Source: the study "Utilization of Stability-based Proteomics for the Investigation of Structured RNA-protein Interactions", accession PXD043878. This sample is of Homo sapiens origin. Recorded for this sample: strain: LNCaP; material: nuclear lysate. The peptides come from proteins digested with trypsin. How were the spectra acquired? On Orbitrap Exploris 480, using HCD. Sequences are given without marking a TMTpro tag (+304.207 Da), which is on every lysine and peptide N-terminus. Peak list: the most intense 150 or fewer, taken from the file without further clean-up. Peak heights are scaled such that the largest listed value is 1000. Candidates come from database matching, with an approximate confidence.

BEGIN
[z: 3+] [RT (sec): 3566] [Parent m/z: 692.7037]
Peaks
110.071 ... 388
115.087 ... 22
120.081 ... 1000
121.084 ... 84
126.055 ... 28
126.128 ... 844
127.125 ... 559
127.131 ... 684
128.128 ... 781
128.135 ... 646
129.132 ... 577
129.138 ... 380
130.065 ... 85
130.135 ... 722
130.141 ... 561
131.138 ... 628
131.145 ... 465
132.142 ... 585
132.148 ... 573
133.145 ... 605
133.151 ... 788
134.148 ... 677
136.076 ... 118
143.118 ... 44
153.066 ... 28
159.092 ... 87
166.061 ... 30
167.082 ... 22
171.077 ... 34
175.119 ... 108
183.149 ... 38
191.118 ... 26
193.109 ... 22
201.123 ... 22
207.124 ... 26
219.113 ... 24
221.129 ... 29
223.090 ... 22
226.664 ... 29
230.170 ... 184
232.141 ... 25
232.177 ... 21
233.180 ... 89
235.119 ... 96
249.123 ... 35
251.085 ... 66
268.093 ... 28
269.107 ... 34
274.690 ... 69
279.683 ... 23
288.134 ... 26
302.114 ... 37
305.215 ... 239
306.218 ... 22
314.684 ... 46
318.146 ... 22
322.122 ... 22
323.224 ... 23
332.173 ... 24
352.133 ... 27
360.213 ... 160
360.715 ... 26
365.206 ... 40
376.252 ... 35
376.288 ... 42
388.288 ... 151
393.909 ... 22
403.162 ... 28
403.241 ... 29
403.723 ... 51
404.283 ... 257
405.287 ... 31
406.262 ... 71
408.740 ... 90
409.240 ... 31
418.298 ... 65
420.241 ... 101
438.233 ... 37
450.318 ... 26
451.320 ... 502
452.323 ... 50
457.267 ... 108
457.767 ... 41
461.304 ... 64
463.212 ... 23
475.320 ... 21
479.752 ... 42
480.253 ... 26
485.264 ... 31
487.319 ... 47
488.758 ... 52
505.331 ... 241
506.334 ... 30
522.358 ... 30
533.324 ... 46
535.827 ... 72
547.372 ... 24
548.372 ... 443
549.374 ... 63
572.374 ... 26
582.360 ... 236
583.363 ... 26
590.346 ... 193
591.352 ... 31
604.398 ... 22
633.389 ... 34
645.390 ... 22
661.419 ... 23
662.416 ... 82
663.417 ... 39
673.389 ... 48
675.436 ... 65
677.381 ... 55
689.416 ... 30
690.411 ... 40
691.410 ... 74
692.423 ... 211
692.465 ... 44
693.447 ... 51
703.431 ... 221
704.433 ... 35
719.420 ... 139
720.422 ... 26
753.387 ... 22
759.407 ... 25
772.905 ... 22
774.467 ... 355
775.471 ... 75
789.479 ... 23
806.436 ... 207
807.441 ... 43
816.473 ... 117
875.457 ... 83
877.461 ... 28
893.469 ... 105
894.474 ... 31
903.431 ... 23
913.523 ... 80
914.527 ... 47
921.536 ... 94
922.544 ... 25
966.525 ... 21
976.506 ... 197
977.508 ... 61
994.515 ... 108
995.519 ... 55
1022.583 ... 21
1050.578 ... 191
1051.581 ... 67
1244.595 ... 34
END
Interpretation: VTWDSTFCAVNPK
Match probability: 0.99
Elemental formula: C82[13C]14H148N18[15N]4O26S | Calculated monoisotopic mass: 2075.1007 Da | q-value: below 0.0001 | Organism: Homo sapiens | Neutral mass: 2075.089 Da
Ion assignments: 451.320 is y(1); 548.372 is y(2); 274.690 is y(2)^2+; 662.416 is y(3); 404.283 is b(1); 505.331 is b(2); 806.436 is b(4); 893.469 is b(5); 994.515 is b(6); 1244.595 is b(8); 645.390 is y(3)-17; 487.319 is b(2)-18; 875.457 is b(5)-18; 976.506 is b(6)-18; 376.288 is a(1); 966.525 is a(6); 322.122 is internal-FCA; 352.133 is internal-TFC; 403.162 is internal-TWD; 120.081 is Imm-F; 159.092 is Imm-W; 305.215 is tag ion; 126.128 is reporter ion; 127.125 is reporter ion; 127.131 is reporter ion; 128.128 is reporter ion; 128.135 is reporter ion; 129.132 is reporter ion; 129.138 is reporter ion; 130.135 is reporter ion; 130.141 is reporter ion; 131.138 is reporter ion; 131.145 is reporter ion; 132.142 is reporter ion; 132.148 is reporter ion; 133.145 is reporter ion; 133.151 is reporter ion; 134.148 is reporter ion; 121.084 is Imm-F iso1; 306.218 is tag ion iso1; 405.287 is b(1) iso1; 452.323 is y(1) iso1; 506.334 is b(2) iso1; 549.374 is y(2) iso1; 663.417 is y(3) iso1; 807.441 is b(4) iso1; 894.474 is b(5) iso1; 977.508 is b(6)-18 iso1; 995.519 is b(6) iso1